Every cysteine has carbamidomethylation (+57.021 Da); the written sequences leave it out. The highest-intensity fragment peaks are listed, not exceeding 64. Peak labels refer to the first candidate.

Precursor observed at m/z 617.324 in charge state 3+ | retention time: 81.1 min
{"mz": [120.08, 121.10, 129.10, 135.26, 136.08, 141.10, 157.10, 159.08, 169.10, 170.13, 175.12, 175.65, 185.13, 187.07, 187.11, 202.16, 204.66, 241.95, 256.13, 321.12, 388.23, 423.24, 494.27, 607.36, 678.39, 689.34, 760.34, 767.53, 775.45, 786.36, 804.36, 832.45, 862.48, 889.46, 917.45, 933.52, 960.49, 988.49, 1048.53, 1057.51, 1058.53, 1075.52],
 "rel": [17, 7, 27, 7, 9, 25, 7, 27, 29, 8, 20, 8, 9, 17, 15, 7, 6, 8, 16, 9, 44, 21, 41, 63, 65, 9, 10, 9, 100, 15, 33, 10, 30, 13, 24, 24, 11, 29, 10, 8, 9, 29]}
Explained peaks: {"175.12": "y1 +R", "423.24": "y3 +FT", "494.27": "y4 +A", "607.36": "y5 +L", "678.39": "y6 +A", "775.45": "y7 +P", "388.23": "y7++", "862.48": "y8 +S", "933.52": "y9 +A", "832.45": "y15++", "187.07": "b2 +DA", "804.36": "b7", "917.45": "b8 +L", "988.49": "b9 +A", "1075.52": "b10 +S", "786.36": "b7-H2O", "1057.51": "b10-H2O", "159.08": "a2", "889.46": "a8", "960.49": "a9", "141.10": "int(PA-CO)", "169.10": "int(PA)", "185.13": "int(AL)", "256.13": "int(ASP)", "120.08": "F immonium"}
Rank 1: DALCRSTLASPALAFTR
Certainty: 99%
Cleavages seen: 10 of 16

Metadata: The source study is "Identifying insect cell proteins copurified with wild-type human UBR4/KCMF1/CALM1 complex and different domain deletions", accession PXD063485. The sample comes from Trichoplusia ni. Sample conditions: strain: High Five cells; material: purified recombinant human UBR4/KCMF1/CALM1 complex with copurified insect proteins; extract: HisTrap affinity and size-exclusion purification. The sample was digested using Asp-N. The instrument was Orbitrap Exploris 480, and the fragmentation method was HCD.